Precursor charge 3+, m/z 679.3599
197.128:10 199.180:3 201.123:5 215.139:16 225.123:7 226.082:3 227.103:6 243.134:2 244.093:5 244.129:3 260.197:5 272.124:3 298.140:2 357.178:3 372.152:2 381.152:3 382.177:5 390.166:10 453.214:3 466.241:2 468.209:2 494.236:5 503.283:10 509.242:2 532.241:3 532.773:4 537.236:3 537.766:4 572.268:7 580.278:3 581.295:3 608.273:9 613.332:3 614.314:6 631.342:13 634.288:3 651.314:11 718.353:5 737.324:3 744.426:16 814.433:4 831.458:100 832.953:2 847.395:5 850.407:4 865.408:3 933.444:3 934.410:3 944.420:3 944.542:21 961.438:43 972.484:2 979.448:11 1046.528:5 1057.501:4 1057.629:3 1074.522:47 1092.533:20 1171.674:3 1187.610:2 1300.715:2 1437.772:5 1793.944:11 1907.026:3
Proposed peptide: ELENLHENLISLQNELK - secure
Mods: none | Elemental formula: C88H146N24O31 | Calculated monoisotopic mass: 2035.0586 Da | Mass error: -0.4 ppm | Bonds covered: 13 of 16 | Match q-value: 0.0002 | Organism: Saccharomyces cerevisiae | Residues whose order the peaks leave open: N4-L5, N14-E15, L16-K17
Peak annotations: y_7 = 831.458 | b_9-H2O = 1074.522 | b_8-H2O = 961.438 | y_8 = 944.542 | b_9 = 1092.533 | a_2 = 215.139 | y_6 = 744.426 | y_5 = 631.342 | y_15 = 1793.944 | b_8 = 979.448 | y_4 = 503.283 | b_2-H2O = 225.123 | y_5-NH3 = 614.314 | b_7-H2O = 847.395 | y_12 = 1437.772 | int. EN = 244.093 | int. ENLH = 494.236 | int. IS = 201.123 | y_2 = 260.197 | b_6-H2O = 718.353 | b_9-H2O++ = 537.766 | y_7-NH3 = 814.433 | int. LEN = 357.178 | b_7 = 865.408 | y_10 = 1171.674 | int. HEN = 381.152 | y_5-H2O = 613.332 | b_5-H2O = 581.295 | int. EN-H2O = 226.082 | y_16 = 1907.026 | y_9 = 1057.629 | b_4-H2O = 468.209 | y_11 = 1300.715 | b_2 = 243.134 | b_10-H2O = 1187.610 | int. QNE = 372.152 | y_14++ = 832.953

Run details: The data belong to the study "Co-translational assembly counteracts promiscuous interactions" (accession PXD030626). Material from Saccharomyces cerevisiae was analysed. Recorded for this sample: material: affinity pull-down eluate. Digestion of the proteins employed trypsin. These spectra were measured on Orbitrap Fusion Lumos. Fragment m/z values are singly charged equivalents where a charge could be assigned, and as recorded otherwise.